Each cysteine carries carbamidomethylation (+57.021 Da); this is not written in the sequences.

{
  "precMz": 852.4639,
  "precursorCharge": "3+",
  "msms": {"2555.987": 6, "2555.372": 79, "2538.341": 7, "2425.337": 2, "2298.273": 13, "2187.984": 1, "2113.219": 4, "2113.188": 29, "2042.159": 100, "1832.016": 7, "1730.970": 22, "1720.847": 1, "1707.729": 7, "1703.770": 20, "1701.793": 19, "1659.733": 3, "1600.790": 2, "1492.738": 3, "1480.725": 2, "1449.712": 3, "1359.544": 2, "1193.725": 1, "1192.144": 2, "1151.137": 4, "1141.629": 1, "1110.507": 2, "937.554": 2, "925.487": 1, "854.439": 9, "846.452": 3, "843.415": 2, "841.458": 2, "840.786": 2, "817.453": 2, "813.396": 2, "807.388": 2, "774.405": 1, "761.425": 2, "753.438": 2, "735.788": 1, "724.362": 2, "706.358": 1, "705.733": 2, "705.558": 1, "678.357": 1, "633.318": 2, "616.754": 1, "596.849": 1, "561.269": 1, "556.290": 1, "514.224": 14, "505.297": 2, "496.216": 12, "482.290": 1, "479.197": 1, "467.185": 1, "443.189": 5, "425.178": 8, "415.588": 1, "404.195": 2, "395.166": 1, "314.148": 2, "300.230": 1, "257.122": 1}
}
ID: EQGQAPITPQQGQALAK[+86.0368]QIHAVR
Posterior probability: 35%
Assigned peaks: 482.290: y4; 937.554: y7; 753.438: y13 2+; 817.453: y14 2+; 1730.970: y15; 1832.016: y16; 2042.159: y18; 2113.188: y19; 2298.273: y21; 443.189: b4; 514.224: b5; 724.362: b7; 425.178: b4-H2O; 496.216: b5-H2O; 706.358: b7-H2O; 1600.790: b16-H2O; 846.452: precursor-H2O 3+; 2555.372: precursor; 314.148: internal-QGQ

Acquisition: Taxonomy: Mus musculus. Recorded for this sample: material: kidney. Proteolytic enzyme: trypsin. Acquired on timsTOF Pro. The peak lists were processed by MaxQuant, which moves fragments of known charge to their 1+ m/z.